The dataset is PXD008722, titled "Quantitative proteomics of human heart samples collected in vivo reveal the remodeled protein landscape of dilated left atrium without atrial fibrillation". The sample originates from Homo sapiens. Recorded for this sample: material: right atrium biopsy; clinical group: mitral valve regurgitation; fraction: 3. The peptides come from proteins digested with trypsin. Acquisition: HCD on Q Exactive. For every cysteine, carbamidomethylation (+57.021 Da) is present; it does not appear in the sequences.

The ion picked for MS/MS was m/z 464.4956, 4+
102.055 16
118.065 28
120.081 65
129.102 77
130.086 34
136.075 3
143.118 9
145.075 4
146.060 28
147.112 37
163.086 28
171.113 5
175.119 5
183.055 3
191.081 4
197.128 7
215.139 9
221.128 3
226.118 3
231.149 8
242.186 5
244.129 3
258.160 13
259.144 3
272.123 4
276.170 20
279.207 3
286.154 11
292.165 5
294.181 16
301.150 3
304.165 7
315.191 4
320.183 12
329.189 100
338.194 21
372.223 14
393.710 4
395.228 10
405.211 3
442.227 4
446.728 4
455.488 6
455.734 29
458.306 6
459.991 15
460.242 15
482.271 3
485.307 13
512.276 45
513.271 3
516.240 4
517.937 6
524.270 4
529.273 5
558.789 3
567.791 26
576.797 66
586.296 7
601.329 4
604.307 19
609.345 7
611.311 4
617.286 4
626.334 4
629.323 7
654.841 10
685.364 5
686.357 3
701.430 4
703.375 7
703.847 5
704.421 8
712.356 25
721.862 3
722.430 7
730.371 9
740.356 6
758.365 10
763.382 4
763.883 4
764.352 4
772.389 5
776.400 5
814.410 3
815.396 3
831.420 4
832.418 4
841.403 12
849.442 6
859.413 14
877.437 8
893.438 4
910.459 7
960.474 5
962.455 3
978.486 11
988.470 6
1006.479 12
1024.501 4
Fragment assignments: 147.112 = y1 +K; 294.181 = y2 +F; 395.228 = y3 +T; 524.270 = y4 +E; 405.211 = y6^2+ +RE; 910.459 = y7 +T; 455.734 = y7^2+; 512.276 = y8^2+ +L; 576.797 = y9^2+ +E; 626.334 = y10^2+ +V; 654.841 = y11^2+ +G; 712.356 = y12^2+ +D; 776.400 = y13^2+ +K; 517.937 = y13^3+; 304.165 = b2 +W[+3.9949]L; 604.307 = b5 +KDG; 703.375 = b6 +V; 832.418 = b7 +E; 129.102 = y1-18; 130.086 = y1-17; 893.438 = y7-17; 446.728 = y7-18^2+; 567.791 = y9-18^2+; 703.847 = y12-17^2+; 286.154 = b2-18; 529.273 = b4-18; 586.296 = b5-18; 685.364 = b6-18; 814.410 = b7-18; 815.396 = b7-17; 721.862 = b12-18^2+; 772.389 = b13-18^2+; 163.086 = a1; 276.170 = a2; 459.991 = precursor-18^4+; 460.242 = precursor-17^4+; 197.128 = LT-18 internal; 215.139 = LT internal; 242.186 = LK internal; 244.129 = KD internal; 272.123 = DGV internal; 301.150 = KDG internal; 516.240 = TREE internal; 102.055 = Imm-E; 120.081 = Imm-F
Putative peptide: W[+3.9949]LKDGVELTREETFK
Probability: 90%
PTMs: oxidation to kynurenine on W1
Monoisotopic mass: 1853.9523 Da
Precursor error: +0.5 ppm
Explained intensity: 58%
Bonds covered: 12 of 14
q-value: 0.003
Taxon: Homo sapiens
Observed mass: 1853.953 Da